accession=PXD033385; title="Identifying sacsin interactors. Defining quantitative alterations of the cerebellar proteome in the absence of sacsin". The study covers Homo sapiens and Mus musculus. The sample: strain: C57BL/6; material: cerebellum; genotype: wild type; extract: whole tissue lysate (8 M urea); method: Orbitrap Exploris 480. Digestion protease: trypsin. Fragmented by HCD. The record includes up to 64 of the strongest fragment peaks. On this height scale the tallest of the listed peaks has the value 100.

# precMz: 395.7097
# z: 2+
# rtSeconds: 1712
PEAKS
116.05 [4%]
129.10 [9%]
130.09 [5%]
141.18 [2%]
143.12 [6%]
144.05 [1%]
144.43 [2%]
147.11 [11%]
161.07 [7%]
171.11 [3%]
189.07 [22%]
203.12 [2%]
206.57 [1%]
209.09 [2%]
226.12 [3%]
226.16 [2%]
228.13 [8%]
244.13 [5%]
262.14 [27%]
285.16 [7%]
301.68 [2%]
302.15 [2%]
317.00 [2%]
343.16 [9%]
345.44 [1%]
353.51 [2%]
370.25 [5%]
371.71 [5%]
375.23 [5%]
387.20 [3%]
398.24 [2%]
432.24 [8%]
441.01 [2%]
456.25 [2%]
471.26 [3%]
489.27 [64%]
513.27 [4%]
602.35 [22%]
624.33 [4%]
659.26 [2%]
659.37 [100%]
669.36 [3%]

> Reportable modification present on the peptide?
No.

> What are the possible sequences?
MGIGGLDK 99%

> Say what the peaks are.
- y1-18, 129.10
- y1-17, 130.09
- internal GI-28, 143.12
- y1, 147.11
- a2, 161.07
- internal GI, 171.11
- b2, 189.07
- internal GIG, 228.13
- y2-18, 244.13
- y2, 262.14
- internal GIGG, 285.16
- y6^2+, 301.68
- b3, 302.15
- internal GGLD, 343.16
- y3, 375.23
- p-17^2+, 387.20
- y4, 432.24
- y5-18, 471.26
- y5, 489.27
- y6, 602.35
- y7, 659.37

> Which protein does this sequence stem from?
Vesicle-fusing ATPase (NSF, P46459, Homo sapiens), residues 218 to 225 (other genes whose proteins hold it: 1).

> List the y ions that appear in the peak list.
y1, y2, y3, y4, y5, y6 and y7.